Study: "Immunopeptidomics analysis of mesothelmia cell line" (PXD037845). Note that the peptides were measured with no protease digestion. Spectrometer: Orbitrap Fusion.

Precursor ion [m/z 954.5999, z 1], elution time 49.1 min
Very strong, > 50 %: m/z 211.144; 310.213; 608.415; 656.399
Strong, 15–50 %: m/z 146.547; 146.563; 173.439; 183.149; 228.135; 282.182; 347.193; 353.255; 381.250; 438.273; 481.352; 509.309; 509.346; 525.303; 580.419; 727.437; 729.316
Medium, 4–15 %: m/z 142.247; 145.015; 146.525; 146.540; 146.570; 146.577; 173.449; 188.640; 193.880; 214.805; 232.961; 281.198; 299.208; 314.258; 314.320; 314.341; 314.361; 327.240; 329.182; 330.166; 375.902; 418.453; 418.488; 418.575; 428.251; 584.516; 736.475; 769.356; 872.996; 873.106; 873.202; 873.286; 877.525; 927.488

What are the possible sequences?
KVAPLVQSL, 99%

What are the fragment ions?
internal APL at 282.182, b3 at 299.208, internal PLV at 310.213, y3-H2O at 329.182, y3 at 347.193, internal VAPL at 381.250, y4-H2O at 428.251, internal PLVQ at 438.273, a5 at 481.352, b5 at 509.346, internal PLVQS at 525.303, a6 at 580.419, b6 at 608.415, y6 at 656.399, y7 at 727.437, b7 at 736.475